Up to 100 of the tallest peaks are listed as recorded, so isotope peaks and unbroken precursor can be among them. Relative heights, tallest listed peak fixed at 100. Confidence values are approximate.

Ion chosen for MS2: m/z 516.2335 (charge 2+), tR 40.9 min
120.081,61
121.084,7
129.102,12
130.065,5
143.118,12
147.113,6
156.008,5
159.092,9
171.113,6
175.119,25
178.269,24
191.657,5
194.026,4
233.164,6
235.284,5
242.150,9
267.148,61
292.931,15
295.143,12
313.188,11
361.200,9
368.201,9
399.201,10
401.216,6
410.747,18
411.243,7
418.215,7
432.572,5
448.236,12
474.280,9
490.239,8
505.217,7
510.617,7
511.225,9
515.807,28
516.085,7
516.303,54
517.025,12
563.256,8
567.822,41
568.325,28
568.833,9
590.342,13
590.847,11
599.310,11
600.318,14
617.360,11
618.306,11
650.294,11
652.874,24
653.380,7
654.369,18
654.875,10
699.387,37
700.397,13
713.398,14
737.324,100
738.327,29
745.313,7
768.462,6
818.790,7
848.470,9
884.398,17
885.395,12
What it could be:
* FFSSDIC(cam)R: very strong, 99%
Calculated mass: 1030.4542 Da; Error: -1.7 ppm; Bonds covered: 6 of 7; Protein match: Platelet glycoprotein 4 (Cd36, Q08857); Neutral mass: 1030.452 Da; Residues whose order the peaks leave open: I6-C7
Ion assignments:
120.08: imm F
121.08: imm F iso1
175.12: y1
267.15: a2
295.14: b2
448.24: y3
563.26: y4
650.29: y5
737.32: y6
738.33: y6 iso1
884.40: y7
885.40: y7 iso1

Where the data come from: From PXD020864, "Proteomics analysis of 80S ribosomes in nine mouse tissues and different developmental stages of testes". Derived from Mus musculus. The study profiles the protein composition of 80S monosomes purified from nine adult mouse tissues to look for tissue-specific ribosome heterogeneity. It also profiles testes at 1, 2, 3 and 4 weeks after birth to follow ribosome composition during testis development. 80S monosomes isolated; proteins extracted in urea buffer, trypsin digested, desalted on tC18 Sep-Pak; nanoLC (Easy-nLC 1200, PepMap C18 trap and 25 cm analytical column) coupled to Orbitrap Fusion Lumos. Sample conditions: material: testis; time: adult; extract: 80S ribosome (monosome) proteins. Proteins were digested with trypsin. Mass spectrometer Orbitrap Fusion Lumos, fragmentation HCD.